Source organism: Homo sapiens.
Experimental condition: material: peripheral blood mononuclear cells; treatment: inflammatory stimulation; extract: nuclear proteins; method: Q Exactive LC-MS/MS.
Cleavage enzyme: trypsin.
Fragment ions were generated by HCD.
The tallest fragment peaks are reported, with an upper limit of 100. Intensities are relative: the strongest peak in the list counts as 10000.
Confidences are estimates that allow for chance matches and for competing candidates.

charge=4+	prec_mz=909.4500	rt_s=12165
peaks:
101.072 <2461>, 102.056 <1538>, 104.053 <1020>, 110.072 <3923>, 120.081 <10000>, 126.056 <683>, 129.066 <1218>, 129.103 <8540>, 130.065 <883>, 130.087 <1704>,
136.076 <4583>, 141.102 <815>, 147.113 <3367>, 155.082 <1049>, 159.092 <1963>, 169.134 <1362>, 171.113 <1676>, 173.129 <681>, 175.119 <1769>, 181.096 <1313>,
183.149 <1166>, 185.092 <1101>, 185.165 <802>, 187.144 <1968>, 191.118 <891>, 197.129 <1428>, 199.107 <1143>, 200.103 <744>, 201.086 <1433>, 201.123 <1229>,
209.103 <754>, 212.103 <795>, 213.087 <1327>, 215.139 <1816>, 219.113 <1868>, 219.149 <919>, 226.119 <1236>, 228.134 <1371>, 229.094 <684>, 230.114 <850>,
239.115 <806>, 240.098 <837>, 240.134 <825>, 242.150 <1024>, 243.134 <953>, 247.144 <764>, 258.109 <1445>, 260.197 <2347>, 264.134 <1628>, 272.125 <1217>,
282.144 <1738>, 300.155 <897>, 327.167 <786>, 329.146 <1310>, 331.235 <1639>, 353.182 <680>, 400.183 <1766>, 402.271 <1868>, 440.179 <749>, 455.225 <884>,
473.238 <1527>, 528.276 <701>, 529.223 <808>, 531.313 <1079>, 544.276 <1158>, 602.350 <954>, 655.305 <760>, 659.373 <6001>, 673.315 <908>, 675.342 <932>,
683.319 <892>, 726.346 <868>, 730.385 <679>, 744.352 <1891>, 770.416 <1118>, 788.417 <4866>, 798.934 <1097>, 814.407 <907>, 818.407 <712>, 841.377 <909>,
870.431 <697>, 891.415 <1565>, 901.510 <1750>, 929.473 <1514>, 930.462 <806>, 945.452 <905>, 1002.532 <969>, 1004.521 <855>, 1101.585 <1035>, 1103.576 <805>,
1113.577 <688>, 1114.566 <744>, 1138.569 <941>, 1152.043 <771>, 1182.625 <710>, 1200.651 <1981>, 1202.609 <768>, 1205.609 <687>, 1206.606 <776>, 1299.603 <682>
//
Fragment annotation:
m/z 147.113: y1 +K
m/z 260.197: y2 +I
m/z 331.235: y3 +A
m/z 402.271: y4 +A
m/z 531.313: y5 +E
m/z 602.350: y6 +A
m/z 659.373: y7 +G
m/z 788.417: y8 +E
m/z 901.510: y9 +L
m/z 1002.532: y10 +T
m/z 1200.651: y12 +PT
m/z 473.238: b4
m/z 544.276: b5 +A
m/z 673.315: b6 +E
m/z 744.352: b7 +A
m/z 891.415: b8 +F
m/z 1004.521: b9 +L
m/z 1152.043: b20(2+)
m/z 129.103: y1-H2O
m/z 130.087: y1-NH3
m/z 770.416: y8-H2O
m/z 1182.625: y12-H2O
m/z 327.167: b3-H2O
m/z 455.225: b4-H2O
m/z 655.305: b6-H2O
m/z 726.346: b7-H2O
m/z 129.066: int(GA)
m/z 171.113: int(PT-CO)
m/z 181.096: int(PT-H2O)
m/z 187.144: int(TL-CO)
m/z 191.118: int(AF-CO)
m/z 197.129: int(TL-H2O)
m/z 199.107: int(PT)
m/z 200.103: int(QA)
m/z 201.086: int(AE)
m/z 209.103: int(AH)
m/z 215.139: int(TL)
m/z 219.113: int(AF)
m/z 228.134: int(LN)
m/z 229.094: int(NN)
m/z 230.114: int(QE-CO)
m/z 239.115: int(HT)
m/z 240.098: int(QE-H2O)
m/z 243.134: int(LE)
m/z 258.109: int(QE)
m/z 272.125: int(AEA)
m/z 282.144: int(PTT-H2O)
m/z 300.155: int(PTT)
m/z 329.146: int(QAE)
m/z 400.183: int(QAEA)
m/z 101.072: imm Q
m/z 102.056: imm E
m/z 104.053: imm M
m/z 110.072: imm H
m/z 120.081: imm F
m/z 136.076: imm Y
Possible sequences:
#1 DTKQAEAFLNNQEYVLAHTEMPTTLEGAEAAIK with an M+1 precursor 90%
Monoisotopic mass: 3632.7668 Da
Intensity explained: 71%
Bonds covered: 18 of 32
Residues the ladder does not order: D1-Q4, N10-E20, P22-T23